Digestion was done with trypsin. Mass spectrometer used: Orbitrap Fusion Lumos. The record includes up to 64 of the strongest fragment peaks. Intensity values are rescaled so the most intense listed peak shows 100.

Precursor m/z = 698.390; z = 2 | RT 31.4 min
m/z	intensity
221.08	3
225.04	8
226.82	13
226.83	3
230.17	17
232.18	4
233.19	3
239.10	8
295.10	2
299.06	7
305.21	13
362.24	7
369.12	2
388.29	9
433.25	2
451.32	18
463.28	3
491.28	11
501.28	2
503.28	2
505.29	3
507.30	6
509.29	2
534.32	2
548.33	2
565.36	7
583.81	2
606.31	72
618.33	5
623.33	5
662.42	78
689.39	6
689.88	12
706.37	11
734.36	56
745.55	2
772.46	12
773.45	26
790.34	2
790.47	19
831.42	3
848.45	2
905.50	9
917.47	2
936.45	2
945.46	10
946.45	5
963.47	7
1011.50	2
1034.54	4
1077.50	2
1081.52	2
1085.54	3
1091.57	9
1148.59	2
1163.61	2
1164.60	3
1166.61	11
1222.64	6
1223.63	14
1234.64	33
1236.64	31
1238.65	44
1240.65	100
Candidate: (tmtpro)-GEDQPNK(tmtpro) [confident, 99%]
Calculated monoisotopic mass: 1394.7651 Da; Matched intensity: 49%; Backbone bonds with an ion: 6 of 6; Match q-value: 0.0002; Measured neutral mass: 1394.765 Da; Order not fixed by the main ion series: none
Peak identities: intact tag 305.21 | b1 362.24 | y1 451.32 | a2 463.28 | b2 491.28 | y2-17 548.33 | y2 565.36 | b3 606.31 | y3 662.42 | parent-18(2+) 689.39 | parent-17(2+) 689.88 | a4 706.37 | b4 734.36 | y4-18 772.46 | y4-17 773.45 | y4 790.47 | b5 831.42 | y5 905.50 | a6 917.47 | b6 945.46 | y6 1034.54